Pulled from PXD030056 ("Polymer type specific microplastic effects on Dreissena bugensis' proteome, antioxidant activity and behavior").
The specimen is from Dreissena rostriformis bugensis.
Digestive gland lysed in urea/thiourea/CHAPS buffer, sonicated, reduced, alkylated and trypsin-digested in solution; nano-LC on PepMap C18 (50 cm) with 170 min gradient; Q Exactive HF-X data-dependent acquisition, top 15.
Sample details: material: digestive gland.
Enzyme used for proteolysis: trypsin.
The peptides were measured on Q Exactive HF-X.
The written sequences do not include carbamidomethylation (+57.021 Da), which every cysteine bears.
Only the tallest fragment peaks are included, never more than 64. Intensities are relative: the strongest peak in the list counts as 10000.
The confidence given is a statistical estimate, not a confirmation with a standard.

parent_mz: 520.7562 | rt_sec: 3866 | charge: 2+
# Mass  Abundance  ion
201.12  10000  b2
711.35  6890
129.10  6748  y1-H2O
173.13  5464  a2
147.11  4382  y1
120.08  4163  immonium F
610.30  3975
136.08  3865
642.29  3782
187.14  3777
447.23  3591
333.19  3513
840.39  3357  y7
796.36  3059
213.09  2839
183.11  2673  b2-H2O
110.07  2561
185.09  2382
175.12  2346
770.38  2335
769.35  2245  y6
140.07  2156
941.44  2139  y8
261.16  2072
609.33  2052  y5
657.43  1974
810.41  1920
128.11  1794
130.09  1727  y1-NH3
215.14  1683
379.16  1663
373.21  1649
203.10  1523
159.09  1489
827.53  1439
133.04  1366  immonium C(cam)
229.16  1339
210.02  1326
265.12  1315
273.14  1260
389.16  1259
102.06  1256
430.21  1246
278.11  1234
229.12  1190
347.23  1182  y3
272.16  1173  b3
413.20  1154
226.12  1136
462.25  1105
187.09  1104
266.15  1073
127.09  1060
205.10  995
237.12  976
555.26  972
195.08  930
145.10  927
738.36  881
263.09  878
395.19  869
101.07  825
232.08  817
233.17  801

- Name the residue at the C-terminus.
  Lysine (K).

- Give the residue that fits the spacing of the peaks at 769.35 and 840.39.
  The interval measures 71.04 and matches alanine (A), residue mass 71.04.

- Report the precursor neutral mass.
  Subtract 1.00728 from the m/z and multiply the result by 2: 1039.498 Da.

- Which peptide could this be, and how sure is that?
  #1 VTACFDSIK [confident]

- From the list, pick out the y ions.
  y1, y3, y5, y6, y7 and y8.

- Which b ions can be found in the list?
  b2 and b3.